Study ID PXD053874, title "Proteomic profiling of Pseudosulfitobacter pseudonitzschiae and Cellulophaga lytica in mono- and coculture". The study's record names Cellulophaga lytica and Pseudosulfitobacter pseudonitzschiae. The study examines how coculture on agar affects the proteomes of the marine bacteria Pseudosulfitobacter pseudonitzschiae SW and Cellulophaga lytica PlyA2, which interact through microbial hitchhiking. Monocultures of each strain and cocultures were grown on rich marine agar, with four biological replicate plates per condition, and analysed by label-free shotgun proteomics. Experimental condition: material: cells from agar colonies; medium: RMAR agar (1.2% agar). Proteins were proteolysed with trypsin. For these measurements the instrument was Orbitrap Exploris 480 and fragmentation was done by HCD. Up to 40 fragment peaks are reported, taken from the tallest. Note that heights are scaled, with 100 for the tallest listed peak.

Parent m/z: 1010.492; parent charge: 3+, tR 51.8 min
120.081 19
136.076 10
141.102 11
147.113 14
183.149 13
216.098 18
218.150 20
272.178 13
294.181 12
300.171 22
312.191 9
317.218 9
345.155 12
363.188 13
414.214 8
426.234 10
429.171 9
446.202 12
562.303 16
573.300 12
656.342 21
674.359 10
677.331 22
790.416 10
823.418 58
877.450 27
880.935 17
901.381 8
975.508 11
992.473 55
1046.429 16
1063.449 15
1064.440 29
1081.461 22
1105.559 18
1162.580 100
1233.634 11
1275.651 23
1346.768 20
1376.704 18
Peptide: IWNTDNSSYPITNFTIGIDSIDNMVAK [very strong]
Modified residues: none
Calculated monoisotopic mass: 3028.4488 Da
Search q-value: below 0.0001
Species: Cellulophaga lytica
Measured neutral mass: 3028.454 Da
Stretches of unproven order: I1-W2, T4-Y9, P10-F14, N23-M24
Fragment assignments:
| m/z | ion |
|---|---|
| 1162.580 | y11 |
| 992.473 | y9 |
| 1064.440 | b9-NH3 |
| 877.450 | y8 |
| 1275.651 | y12 |
| 677.331 | y6 |
| 1081.461 | b9 |
| 300.171 | b2 |
| 218.150 | y2 |
| 120.081 | Imm-F |
| 216.098 | internal NT |
| 1376.704 | y13 |
| 1105.559 | y10 |
| 562.303 | y5 |
| 1063.449 | b9-H2O |
| 147.113 | y1 |
| 272.178 | a2 |
| 294.181 | internal PIT-H2O |
| 573.300 | internal PITNF |
| 790.416 | y7 |
| 136.076 | Imm-Y |
| 426.234 | internal PITN |
| 317.218 | y3 |
| 312.191 | internal PIT |
| 414.214 | b3 |